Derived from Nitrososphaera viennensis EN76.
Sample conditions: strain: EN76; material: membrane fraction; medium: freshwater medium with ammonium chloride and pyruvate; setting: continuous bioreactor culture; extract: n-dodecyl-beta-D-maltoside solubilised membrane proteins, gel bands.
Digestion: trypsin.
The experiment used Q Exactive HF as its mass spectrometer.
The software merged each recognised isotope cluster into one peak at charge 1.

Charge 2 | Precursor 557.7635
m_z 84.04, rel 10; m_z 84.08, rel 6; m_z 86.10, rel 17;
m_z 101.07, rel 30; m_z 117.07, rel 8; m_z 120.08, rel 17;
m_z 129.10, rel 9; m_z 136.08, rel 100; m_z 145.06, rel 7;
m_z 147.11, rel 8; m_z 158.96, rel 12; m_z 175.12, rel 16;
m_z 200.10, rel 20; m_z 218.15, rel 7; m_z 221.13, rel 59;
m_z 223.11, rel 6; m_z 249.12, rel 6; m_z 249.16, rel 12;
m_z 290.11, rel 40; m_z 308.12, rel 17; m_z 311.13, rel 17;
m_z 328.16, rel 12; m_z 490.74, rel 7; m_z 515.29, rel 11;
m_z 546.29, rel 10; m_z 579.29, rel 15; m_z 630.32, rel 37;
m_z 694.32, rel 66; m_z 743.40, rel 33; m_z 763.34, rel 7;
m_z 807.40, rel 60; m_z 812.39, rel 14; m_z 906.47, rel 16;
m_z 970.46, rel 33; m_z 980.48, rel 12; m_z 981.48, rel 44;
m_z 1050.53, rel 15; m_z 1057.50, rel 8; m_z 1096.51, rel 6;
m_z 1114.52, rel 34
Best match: GSYLDEM(ox)KR
Match probability: 99%
Modified residues: oxidation on M7
Elemental formula: C46H75N13O17S
Precursor mass error: -0.0 ppm
Share of listed intensity explained: 62%
Backbone bonds with an ion: 6 of 8
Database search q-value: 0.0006
From protein: Uncharacterized protein (NVIE_017410, A0A060HKK3)
Position in protein: 130-138
Taxon: Nitrososphaera viennensis
Measured neutral mass: 1113.512 Da
Peptide ends: one end was not made by the enzyme
Order not shown by the fragments: E6-K8
Fragment ions:
m_z 84.04, rel 10, annotation imm E-H2O; m_z 84.08, rel 6, annotation imm K-NH3; m_z 86.10, rel 17, annotation imm L/I;
m_z 101.07, rel 30, annotation ?; m_z 117.07, rel 8, annotation a2; m_z 120.08, rel 17, annotation ?;
m_z 129.10, rel 9, annotation ?; m_z 136.08, rel 100, annotation imm Y; m_z 145.06, rel 7, annotation b2;
m_z 147.11, rel 8, annotation ?; m_z 158.96, rel 12, annotation ?; m_z 175.12, rel 16, annotation y1;
m_z 200.10, rel 20, annotation ?; m_z 218.15, rel 7, annotation ?; m_z 221.13, rel 59, annotation ?;
m_z 223.11, rel 6, annotation ?; m_z 249.12, rel 6, annotation ?; m_z 249.16, rel 12, annotation ?;
m_z 290.11, rel 40, annotation b3-H2O; m_z 308.12, rel 17, annotation b3; m_z 311.13, rel 17, annotation ?;
m_z 328.16, rel 12, annotation ?; m_z 490.74, rel 7, annotation ?; m_z 515.29, rel 11, annotation y4-CH4SO;
m_z 546.29, rel 10, annotation ?; m_z 579.29, rel 15, annotation y4; m_z 630.32, rel 37, annotation y5-CH4SO;
m_z 694.32, rel 66, annotation y5; m_z 743.40, rel 33, annotation y6-CH4SO; m_z 763.34, rel 7, annotation ?;
m_z 807.40, rel 60, annotation y6; m_z 812.39, rel 14, annotation ?; m_z 906.47, rel 16, annotation y7-CH4SO;
m_z 970.46, rel 33, annotation y7; m_z 980.48, rel 12, annotation ?; m_z 981.48, rel 44, annotation ?;
m_z 1050.53, rel 15, annotation ?; m_z 1057.50, rel 8, annotation y8; m_z 1096.51, rel 6, annotation ?;
m_z 1114.52, rel 34, annotation precursor